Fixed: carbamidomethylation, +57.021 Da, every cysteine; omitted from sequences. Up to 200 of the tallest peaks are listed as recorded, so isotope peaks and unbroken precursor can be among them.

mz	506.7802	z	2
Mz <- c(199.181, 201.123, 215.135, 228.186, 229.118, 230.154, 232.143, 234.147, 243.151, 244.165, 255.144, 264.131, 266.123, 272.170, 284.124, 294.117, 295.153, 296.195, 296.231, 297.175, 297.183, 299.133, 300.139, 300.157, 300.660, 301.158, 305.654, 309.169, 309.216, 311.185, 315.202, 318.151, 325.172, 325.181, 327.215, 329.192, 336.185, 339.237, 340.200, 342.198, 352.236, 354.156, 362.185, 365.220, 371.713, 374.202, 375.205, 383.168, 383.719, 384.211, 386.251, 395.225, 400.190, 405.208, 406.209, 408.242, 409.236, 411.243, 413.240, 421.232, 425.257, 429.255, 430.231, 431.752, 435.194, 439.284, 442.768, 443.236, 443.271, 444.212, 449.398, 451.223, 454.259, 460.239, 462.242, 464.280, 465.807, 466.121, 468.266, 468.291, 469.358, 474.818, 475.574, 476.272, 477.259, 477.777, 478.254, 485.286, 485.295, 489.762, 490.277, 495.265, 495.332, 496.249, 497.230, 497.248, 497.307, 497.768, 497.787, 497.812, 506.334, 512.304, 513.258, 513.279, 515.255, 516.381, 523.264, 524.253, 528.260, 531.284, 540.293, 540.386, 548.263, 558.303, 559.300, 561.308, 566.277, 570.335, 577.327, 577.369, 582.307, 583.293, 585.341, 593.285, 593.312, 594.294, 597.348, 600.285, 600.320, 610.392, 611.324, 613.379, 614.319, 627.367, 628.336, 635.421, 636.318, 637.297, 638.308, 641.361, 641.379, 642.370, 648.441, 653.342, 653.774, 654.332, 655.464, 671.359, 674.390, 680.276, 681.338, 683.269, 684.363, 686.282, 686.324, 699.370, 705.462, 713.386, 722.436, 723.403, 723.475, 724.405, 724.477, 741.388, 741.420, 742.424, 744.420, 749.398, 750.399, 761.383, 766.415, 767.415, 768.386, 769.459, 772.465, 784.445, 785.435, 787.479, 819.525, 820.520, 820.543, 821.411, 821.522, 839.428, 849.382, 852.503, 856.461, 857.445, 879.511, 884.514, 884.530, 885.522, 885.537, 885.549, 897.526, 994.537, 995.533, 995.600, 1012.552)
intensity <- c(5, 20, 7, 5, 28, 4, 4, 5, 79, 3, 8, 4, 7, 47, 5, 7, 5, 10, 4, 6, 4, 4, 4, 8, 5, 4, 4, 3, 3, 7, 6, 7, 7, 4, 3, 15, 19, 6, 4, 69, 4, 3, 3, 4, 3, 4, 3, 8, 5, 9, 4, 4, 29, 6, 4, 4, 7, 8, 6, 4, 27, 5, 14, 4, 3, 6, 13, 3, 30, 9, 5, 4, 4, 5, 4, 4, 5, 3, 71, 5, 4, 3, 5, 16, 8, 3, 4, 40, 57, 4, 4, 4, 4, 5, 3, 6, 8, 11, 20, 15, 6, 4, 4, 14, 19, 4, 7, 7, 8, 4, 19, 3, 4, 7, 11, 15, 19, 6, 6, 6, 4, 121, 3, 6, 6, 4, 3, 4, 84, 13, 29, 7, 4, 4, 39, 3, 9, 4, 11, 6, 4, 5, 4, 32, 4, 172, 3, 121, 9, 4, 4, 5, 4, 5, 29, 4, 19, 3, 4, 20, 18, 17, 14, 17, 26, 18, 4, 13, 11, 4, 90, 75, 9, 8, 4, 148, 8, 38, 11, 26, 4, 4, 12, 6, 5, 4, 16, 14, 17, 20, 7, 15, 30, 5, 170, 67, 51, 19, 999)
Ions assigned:
* 201.123 = a(2)
* 229.118 = b(2)
* 243.151 = y(4) 2+
* 255.144 = y(2)-NH3
* 272.170 = y(2)
* 300.157 = int LAD
* 311.185 = int GRP
* 336.185 = y(6) 2+
* 342.198 = b(3)
* 383.719 = y(7)-H2O 2+
* 384.211 = y(7)-NH3 2+
* 395.225 = b(4)-H2O
* 411.243 = y(3)-NH3
* 413.240 = b(4)
* 468.266 = y(4)-NH3
* 485.295 = y(4)
* 497.768 = precursor-H2O 2+
* 528.260 = b(5)
* 582.307 = y(5)-H2O
* 583.293 = y(5)-NH3
* 600.320 = y(5)
* 653.342 = y(6)-H2O
* 654.332 = y(6)-NH3
* 671.359 = y(6)
* 741.388 = b(7)
* 784.445 = y(7)
* 821.411 = b(8)-NH3
* 879.511 = y(8)-H2O
* 897.526 = y(8)
* 1012.552 = precursor
Plausible peptides:
#1 DLLADGRPR, probability 99%
PTMs: none
Calculated mass: 1011.5461 Da
Explained intensity: 58%
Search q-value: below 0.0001
Organism: Caulobacter vibrioides

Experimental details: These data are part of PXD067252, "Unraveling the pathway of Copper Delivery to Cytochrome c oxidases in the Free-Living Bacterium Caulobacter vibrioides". Origin (species): Caulobacter vibrioides NA1000. Sample conditions: strain: NA1000; material: whole cells. Digestion of the proteins employed trypsin. MS used: timsTOF Pro.